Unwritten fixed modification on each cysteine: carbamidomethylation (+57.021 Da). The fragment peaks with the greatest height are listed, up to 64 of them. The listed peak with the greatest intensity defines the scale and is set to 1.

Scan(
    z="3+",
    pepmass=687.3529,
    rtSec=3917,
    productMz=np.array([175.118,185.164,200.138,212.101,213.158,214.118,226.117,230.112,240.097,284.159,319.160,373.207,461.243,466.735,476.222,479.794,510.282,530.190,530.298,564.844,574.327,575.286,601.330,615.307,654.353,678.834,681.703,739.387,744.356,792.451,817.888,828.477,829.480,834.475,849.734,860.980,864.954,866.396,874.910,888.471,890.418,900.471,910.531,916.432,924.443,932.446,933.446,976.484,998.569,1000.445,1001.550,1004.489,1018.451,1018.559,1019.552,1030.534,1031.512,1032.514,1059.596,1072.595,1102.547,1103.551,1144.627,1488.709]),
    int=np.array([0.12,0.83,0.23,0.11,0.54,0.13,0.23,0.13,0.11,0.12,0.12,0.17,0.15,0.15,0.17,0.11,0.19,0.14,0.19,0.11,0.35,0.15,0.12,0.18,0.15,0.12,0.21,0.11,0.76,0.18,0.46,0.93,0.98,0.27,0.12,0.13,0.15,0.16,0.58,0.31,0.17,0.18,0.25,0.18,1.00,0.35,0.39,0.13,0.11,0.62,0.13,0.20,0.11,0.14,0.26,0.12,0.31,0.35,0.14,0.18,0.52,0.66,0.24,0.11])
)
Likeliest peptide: LVVNFPNYHQTSEIVGDK
Conf.: probable
Modifications: none
Formula: C93H142N24O29
Theoretical neutral mass: 2059.0375 Da
Protein's organism: Homo sapiens
Order not shown by the fragments: L1-V2, P6-H9, Q10-V15, G16-K18
What each peak is:
* 185.16 = a2
* 213.16 = b2
* 319.16 = y3
* 744.36 = y13 2+
* 817.89 = y14 2+
* 866.40 = y15-NH3 2+
* 874.91 = y15 2+
* 924.44 = y16 2+
* 976.48 = y9

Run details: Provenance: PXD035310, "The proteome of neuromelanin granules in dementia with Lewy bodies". Biological source: Homo sapiens. Proteins were subjected to digestion with trypsin. Which instrument and fragmentation? Orbitrap Fusion Lumos and HCD.